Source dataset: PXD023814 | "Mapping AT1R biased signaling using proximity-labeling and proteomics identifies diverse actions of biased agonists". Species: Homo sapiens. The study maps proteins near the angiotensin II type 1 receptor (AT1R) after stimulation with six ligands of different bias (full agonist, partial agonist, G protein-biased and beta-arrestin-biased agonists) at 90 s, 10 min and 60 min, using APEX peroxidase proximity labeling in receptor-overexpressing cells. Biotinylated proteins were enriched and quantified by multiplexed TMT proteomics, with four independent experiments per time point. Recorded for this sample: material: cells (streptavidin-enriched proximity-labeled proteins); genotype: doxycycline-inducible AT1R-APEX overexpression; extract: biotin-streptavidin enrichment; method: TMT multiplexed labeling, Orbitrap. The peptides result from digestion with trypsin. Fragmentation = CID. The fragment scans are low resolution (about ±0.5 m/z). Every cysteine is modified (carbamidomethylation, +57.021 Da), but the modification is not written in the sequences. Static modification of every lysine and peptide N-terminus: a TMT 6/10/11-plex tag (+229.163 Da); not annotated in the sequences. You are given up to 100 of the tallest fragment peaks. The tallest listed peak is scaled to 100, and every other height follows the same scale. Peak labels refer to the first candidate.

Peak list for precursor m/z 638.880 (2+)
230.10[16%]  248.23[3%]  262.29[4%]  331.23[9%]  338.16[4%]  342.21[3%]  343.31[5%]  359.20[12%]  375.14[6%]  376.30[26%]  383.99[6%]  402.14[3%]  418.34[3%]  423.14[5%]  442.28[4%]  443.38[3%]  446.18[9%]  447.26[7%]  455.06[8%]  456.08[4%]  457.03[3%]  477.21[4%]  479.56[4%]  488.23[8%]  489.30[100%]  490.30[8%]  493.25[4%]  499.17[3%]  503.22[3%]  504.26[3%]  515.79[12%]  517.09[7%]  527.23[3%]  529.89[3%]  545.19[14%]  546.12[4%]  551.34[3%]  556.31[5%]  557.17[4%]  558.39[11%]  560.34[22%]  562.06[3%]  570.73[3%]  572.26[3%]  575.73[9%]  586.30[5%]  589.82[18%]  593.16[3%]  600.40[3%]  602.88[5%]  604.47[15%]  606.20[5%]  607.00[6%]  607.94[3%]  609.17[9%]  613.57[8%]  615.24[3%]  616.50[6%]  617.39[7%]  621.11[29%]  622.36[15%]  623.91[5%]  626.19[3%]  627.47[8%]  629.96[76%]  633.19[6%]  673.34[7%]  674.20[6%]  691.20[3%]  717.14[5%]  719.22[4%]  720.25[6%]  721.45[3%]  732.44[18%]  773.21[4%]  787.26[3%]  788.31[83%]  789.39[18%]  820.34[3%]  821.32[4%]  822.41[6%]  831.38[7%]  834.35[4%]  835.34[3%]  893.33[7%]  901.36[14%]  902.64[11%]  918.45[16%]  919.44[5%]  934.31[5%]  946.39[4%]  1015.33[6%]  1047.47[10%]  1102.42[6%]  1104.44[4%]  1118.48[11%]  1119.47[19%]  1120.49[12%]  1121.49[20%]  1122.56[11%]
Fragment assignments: 489.30: y2; 788.31: b5; 629.96: precursor-H2O^2; 376.30: y1; 789.39: b5 13C; 732.44: y4; 918.45: y6; 604.47: y3; 545.19: b3; 901.36: b6; 359.20: b1; 331.23: a1; 446.18: b2; 490.30: y2 13C; 673.34: b4; 831.38: y5; 919.44: y6 13C; 586.30: y3-H2O; 546.12: b3 13C; 527.23: b3-H2O
Call: ESVQDLK (confidence 98%)
Calculated mass: 1275.7440 Da
Matched intensity: 46%
Cleavages seen: 6 of 6
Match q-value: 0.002
Source protein: Syntaxin-binding protein 4 (STXBP4, Q6ZWJ1)
Location: 397-403
Species: Homo sapiens
Precursor neutral mass: 1275.745 Da
Residues whose order the peaks leave open: none